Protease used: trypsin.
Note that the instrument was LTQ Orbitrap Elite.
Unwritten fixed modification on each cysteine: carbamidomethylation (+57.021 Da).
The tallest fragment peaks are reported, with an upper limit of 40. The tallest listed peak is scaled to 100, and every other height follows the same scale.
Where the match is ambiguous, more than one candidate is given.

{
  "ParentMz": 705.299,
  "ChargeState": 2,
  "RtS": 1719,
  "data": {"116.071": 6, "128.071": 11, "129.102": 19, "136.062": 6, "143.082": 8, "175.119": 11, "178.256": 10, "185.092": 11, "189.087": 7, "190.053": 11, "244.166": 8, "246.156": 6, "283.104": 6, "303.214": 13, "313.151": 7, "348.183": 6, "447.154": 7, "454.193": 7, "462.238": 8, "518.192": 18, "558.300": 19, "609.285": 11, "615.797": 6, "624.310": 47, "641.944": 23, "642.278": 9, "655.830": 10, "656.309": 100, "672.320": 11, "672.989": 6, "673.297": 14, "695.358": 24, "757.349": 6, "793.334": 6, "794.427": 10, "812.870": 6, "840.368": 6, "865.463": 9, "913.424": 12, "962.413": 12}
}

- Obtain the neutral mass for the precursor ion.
  1408.583 Da = 2 × (m/z − 1.00728).

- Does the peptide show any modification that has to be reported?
  Yes, this peptide carries acetylation on the N-terminus, oxidation on M1 and phosphorylation on S9.

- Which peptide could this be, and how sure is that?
  (ac)-M(ox)EQAVHGES(ph)KR
Confidence in the match: confident
Other candidates: none close

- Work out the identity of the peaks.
  656.31: p-H3PO4^2
695.36: y6-H3PO4
558.30: y5-H3PO4
518.19: b4
673.30: p-CH4SO^2
303.21: y2
190.05: b1
175.12: y1
794.43: y7-H3PO4
865.46: y8-H3PO4
447.15: b3
454.19: b4-CH4SO
348.18: y6-H3PO4^2
793.33: y6

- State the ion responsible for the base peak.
  Identity of m/z 656.309: p-H3PO4^2 - the whole peptide after loss of phosphoric acid.

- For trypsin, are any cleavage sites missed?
  Yes, 1; the enzyme did not cut after K10.

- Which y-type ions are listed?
  y1, y2 and y6.